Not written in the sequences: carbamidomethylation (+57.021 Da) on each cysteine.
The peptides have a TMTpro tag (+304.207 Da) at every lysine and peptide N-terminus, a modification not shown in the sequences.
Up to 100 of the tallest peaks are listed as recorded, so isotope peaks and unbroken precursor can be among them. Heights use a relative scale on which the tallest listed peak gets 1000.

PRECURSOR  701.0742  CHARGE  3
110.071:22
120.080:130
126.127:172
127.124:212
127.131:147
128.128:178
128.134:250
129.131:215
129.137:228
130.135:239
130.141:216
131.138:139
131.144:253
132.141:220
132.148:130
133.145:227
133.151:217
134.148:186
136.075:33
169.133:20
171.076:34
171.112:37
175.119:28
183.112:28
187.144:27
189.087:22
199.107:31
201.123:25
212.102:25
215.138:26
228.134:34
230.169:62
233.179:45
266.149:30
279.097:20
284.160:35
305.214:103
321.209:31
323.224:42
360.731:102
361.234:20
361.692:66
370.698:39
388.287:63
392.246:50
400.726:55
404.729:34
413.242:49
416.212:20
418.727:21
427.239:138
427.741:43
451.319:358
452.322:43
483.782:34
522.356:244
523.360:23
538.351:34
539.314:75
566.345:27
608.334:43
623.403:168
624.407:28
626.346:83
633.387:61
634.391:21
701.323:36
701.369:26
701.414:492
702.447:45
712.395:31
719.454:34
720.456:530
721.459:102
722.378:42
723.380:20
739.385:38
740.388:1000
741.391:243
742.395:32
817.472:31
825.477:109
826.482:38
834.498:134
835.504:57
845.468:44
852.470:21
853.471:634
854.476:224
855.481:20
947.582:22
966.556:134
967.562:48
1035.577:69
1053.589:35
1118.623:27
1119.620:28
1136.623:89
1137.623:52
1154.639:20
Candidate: SFSNIISTLNPTAK
Probability: 0.99
Lower-ranked matches: none found
PTMs: only the fixed ones
Molecular formula: C82[13C]14H159N19[15N]4O28
Explained intensity: 83%
Backbone bonds with an ion: 13 of 13
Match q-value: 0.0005
Protein match: Glutaminyl-peptide cyclotransferase (QPCT, Q16769)
Position in protein: 119-132
Observed mass: 2100.201 Da
Order not fixed by the main ion series: none
Fragment assignments:
m/z 451.319: y1
m/z 522.356: y2
m/z 623.403: y3
m/z 720.456: y4
m/z 360.731: y4^2+
m/z 834.498: y5
m/z 947.582: y6
m/z 392.246: b1
m/z 539.314: b2
m/z 626.346: b3
m/z 740.388: b4
m/z 853.471: b5
m/z 966.556: b6
m/z 1053.589: b7
m/z 1154.639: b8
m/z 702.447: y4-H2O
m/z 817.472: y5-NH3
m/z 608.334: b3-H2O
m/z 722.378: b4-H2O
m/z 1035.577: b7-H2O
m/z 1136.623: b8-H2O
m/z 712.395: a4
m/z 825.477: a5
m/z 171.076: internal ST-H2O
m/z 171.112: internal PT-CO
m/z 183.112: internal IS-H2O
m/z 187.144: internal TL-CO
m/z 189.087: internal ST
m/z 199.107: internal PT
m/z 201.123: internal IS
m/z 212.102: internal NP
m/z 215.138: internal TL
m/z 228.134: internal NI
m/z 416.212: internal STLN
m/z 120.080: imm F
m/z 305.214: cleaved tag
m/z 126.127: reporter ion
m/z 127.124: reporter ion
m/z 127.131: reporter ion
m/z 128.128: reporter ion
m/z 128.134: reporter ion
m/z 129.131: reporter ion
m/z 129.137: reporter ion
m/z 130.135: reporter ion
m/z 130.141: reporter ion
m/z 131.138: reporter ion
m/z 131.144: reporter ion
m/z 132.141: reporter ion
m/z 132.148: reporter ion
m/z 133.145: reporter ion
m/z 133.151: reporter ion
m/z 134.148: reporter ion
m/z 361.234: y4^2+ 13C
m/z 452.322: y1 13C
m/z 523.360: y2 13C
m/z 624.407: y3 13C
m/z 721.459: y4 13C
m/z 723.380: b4-H2O 13C
m/z 741.391: b4 13C
m/z 742.395: b4 13C2
m/z 826.482: a5 13C
m/z 835.504: y5 13C
m/z 854.476: b5 13C
m/z 855.481: b5 13C2
m/z 967.562: b6 13C
m/z 1137.623: b8-H2O 13C

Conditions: The sample was sourced from Homo sapiens. The peptides result from digestion with trypsin. Spectra were recorded on Orbitrap Exploris 480 using HCD fragmentation.